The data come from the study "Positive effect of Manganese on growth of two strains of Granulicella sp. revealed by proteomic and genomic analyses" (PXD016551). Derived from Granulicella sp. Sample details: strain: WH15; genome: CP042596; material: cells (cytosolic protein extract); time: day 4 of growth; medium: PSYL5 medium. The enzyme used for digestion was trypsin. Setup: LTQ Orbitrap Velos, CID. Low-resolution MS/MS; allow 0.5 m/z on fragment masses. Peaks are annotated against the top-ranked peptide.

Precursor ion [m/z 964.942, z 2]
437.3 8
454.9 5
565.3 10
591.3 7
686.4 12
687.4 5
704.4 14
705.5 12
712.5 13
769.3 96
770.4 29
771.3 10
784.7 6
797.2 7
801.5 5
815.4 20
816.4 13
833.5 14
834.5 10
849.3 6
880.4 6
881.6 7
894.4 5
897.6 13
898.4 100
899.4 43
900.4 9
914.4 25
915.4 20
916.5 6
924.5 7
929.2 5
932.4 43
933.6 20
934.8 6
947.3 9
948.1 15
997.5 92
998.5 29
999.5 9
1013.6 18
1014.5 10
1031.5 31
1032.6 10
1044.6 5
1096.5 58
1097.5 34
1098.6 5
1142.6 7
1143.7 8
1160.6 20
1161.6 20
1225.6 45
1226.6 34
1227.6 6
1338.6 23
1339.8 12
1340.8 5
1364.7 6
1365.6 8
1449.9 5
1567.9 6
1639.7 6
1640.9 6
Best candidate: no confident match